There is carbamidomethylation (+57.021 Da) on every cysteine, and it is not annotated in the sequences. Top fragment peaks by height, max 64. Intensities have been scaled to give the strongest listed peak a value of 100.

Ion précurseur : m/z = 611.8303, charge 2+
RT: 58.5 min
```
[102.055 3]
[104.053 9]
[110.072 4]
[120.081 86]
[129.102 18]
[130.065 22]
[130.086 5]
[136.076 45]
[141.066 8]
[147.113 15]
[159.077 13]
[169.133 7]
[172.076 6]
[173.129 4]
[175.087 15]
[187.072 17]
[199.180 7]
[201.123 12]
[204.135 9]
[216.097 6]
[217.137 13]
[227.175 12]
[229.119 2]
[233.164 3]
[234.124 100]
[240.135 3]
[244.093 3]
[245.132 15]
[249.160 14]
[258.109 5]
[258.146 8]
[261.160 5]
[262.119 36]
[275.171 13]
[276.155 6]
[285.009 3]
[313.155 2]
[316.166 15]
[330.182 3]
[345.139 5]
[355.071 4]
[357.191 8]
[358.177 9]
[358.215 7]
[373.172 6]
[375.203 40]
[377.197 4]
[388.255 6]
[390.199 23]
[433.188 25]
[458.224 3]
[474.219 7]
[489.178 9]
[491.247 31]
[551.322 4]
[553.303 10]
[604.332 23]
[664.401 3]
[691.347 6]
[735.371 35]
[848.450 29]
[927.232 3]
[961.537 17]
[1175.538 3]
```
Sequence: NFLLMLTNEK - 99%
PTMs: none
Chemical formula: C55H91N13O16S
Monoisotopic mass: 1221.6427 Da
Precursor error: +2.7 ppm
Bonds covered: 8 of 9
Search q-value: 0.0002
Source protein: Lipoprotein (TPE_0614, S5ZSP2)
Protein positions: 205-214
Observed mass: 1221.646 Da
Ion assignments: 102.055 Imm-E | 104.053 Imm-M | 120.081 Imm-F | 129.102 y1-H2O | 130.086 y1-NH3 | 147.113 y1 | 199.180 int LL-CO | 216.097 int TN | 217.137 int LM-CO | 227.175 int LL | 233.164 int FL-CO | 234.124 a2 | 244.093 int NE | 245.132 int LM | 258.146 y2-H2O | 261.160 int FL | 262.119 b2 | 276.155 y2 | 345.139 int TNE | 357.191 b3-H2O | 358.177 b3-NH3 | 358.215 int LLM | 373.172 y3-NH3 | 375.203 b3 | 390.199 y3 | 458.224 int LTNE | 474.219 y4-NH3 | 491.247 y4 | 604.332 y5 | 735.371 y6 | 848.450 y7 | 961.537 y8
Likely interfering peptide: GEADAMSLDGGYLYIAGK/3 at m/z 610.96, with 187.072 b2 | 204.135 y2 | 258.109 b3 | 275.171 y3 | 388.255 y4 | 551.322 y5 | 664.401 y6

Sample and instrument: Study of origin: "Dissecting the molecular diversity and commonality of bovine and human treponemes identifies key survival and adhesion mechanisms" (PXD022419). Recorded for this sample: organism: Treponema pedis; material: cell pellet. The protease here was trypsin. For these measurements the instrument was Q Exactive.